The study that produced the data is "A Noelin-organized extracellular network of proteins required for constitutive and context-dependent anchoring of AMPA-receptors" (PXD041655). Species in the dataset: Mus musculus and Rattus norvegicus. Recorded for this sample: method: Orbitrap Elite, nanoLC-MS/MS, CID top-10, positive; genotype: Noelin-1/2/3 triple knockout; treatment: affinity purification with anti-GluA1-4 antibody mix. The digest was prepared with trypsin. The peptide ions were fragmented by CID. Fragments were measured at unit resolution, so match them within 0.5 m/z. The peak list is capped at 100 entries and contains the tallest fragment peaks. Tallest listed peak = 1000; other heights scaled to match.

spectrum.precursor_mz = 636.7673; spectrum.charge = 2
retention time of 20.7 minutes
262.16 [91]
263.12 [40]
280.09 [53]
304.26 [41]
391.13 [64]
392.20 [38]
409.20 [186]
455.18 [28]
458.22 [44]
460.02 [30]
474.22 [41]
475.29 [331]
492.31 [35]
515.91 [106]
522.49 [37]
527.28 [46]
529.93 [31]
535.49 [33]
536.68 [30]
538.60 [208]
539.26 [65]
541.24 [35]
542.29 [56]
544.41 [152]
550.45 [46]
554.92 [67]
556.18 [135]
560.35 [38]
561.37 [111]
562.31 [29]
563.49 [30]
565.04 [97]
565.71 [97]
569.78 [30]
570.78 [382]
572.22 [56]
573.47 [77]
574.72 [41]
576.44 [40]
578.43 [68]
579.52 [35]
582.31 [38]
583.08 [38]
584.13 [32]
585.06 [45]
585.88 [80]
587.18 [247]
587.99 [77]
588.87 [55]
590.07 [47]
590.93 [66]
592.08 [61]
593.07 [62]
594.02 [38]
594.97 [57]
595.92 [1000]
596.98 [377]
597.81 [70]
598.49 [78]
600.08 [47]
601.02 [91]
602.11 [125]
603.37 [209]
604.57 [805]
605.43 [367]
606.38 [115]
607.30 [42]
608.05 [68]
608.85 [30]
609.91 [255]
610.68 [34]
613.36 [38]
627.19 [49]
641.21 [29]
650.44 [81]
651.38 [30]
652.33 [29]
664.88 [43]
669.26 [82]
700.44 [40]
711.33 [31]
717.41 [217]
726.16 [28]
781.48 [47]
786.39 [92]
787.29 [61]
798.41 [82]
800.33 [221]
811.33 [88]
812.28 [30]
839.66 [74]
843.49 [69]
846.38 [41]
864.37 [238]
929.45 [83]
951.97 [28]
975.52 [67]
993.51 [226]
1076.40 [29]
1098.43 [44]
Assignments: 304.26 = y2 | 475.29 = y4 | 604.57 = y5 | 717.41 = y6 | 864.37 = y7 | 993.51 = y8 | 565.71 = y9 2+ | 280.09 = b2 | 409.20 = b3 | 556.18 = b4 | 669.26 = b5 | 798.41 = b6 | 1098.43 = b9 | 458.22 = y4-NH3 | 846.38 = y7-H2O | 975.52 = y8-H2O | 262.16 = b2-H2O | 539.26 = b4-NH3 | 605.43 = y5 M+1
Shortlist:
* [Formyl]-NHEM[Oxidation]LEGNER 85%
PTMs: formylation on the N-terminus and oxidation on M4
Precursor error: -0.0 ppm
Explained intensity: 32%
Stretches of unproven order: G7-N8